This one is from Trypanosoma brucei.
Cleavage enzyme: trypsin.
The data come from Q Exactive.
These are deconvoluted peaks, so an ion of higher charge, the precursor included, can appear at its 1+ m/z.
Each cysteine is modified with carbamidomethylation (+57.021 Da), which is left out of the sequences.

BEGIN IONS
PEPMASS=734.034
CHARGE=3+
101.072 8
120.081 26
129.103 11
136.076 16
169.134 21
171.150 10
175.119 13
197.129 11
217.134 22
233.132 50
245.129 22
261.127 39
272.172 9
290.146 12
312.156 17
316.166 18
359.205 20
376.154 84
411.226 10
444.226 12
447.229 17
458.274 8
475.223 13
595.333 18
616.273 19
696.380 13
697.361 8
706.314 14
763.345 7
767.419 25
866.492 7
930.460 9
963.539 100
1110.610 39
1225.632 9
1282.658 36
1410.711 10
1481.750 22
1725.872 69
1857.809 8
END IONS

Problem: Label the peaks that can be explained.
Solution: Imm-Q (101.072) | Imm-F (120.081) | y1 (175.119) | b2-CH4SO (197.129) | int. PF-CO (217.134) | a2 (233.132) | int. PF (245.129) | b2 (261.127) | y2 (272.172) | b3-CH4SO (312.156) | int. PFA (316.166) | y3 (359.205) | b3 (376.154) | b4-CH4SO (411.226) | int. PFAQ (444.226) | a4 (447.229) | y4 (458.274) | b4 (475.223) | y5 (595.333) | int. PFAQGD (616.273) | y6 (696.380) | y7 (767.419) | y8 (866.492) | y9 (963.539) | y10 (1110.610) | y11 (1225.632) | y12 (1282.658) | y13 (1410.711) | y14 (1481.750) | y16 (1725.872)

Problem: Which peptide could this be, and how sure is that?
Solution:
1. M(+15.99)IDVPFAQGDFPVATHVSPR 0.99

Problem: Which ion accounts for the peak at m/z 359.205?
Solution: It is y3 at m/z 359.205: the last 3 residues (SPR), charge 1+.

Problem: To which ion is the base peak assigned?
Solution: For m/z 963.539, the assignment is y9: the last 9 residues (PVATHVSPR), charge 1+.